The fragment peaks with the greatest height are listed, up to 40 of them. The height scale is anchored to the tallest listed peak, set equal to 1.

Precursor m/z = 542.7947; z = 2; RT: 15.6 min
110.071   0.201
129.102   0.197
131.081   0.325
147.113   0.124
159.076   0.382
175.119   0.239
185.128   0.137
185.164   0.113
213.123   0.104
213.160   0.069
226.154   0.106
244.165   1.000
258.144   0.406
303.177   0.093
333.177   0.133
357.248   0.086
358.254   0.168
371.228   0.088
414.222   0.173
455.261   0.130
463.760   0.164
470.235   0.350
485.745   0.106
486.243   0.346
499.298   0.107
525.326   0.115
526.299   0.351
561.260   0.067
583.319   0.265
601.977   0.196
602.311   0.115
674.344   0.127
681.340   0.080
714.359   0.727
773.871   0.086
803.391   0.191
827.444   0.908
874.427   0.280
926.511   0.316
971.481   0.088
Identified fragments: 147.113: y_1 +K; 333.177: y_3 +GE; 470.235: y_4 +H; 583.319: y_5 +I; 714.359: y_6 +M; 827.444: y_7 +L; 414.222: y_7(2+); 926.511: y_8 +V; 463.760: y_8(2+); 159.076: b_2 +SA; 258.144: b_3 +V; 371.228: b_4 +L; 129.102: y_1-H2O; 131.081: a_2; 185.164: internal-VL-CO; 213.160: internal-VL; 110.071: immonium H
Sequence: SAVLMIHGEK
ID confidence: 99%
PTMs: none; Molecular formula: C47H81N13O14S; Monoisotopic mass: 1083.5747 Da; Mass error: +0.2 ppm; Backbone bonds with an ion: 7 of 9; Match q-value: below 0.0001; From protein: Peptidase S15 (Amuc_1801, B2UN08); Location: 296-305; Protein's organism: Akkermansia muciniphila

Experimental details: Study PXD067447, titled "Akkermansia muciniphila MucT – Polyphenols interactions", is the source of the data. Sample organism: Akkermansia muciniphila ATCC BAA-835. The sample: strain: MucT (ATCC BAA-835); material: cells; medium: basal medium; treatment: vehicle control; time: 21 h. Digestion enzyme: trypsin. MS/MS on Orbitrap Exploris 480, fragmentation by HCD.